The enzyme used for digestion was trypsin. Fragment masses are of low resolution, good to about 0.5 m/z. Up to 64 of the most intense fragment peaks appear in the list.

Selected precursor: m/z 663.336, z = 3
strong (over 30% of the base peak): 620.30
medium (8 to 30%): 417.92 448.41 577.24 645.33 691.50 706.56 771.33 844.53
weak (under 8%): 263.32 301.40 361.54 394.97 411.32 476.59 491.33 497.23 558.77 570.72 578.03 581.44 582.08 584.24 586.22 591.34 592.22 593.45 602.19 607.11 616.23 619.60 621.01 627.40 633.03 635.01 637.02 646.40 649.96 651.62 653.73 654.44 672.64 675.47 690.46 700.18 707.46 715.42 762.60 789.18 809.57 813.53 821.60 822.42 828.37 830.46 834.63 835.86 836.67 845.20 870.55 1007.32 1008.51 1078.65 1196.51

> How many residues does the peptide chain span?
Its length is 18 residues.

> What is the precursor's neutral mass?
Take the m/z, subtract 1.00728, multiply what remains by 3, and you get 1986.986 Da.

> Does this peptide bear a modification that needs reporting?
No reportable modification.

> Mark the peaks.
* 301.40 = y3 +PGK
* 448.41 = y4 +F
* 577.24 = y5 +E
* 690.46 = y6 +L
* 821.60 = y7 +M
* 691.50 = y12^2
* 834.63 = b8
* 417.92 = b8^2
* 649.96 = b12^2
* 771.33 = b14^2 +LE
* 844.53 = b15^2 +F
* 706.56 = b7 or b13^2
* 822.42 = y7+i

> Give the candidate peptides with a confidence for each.
IHGLADVQFGEMLEFPGK - 0.99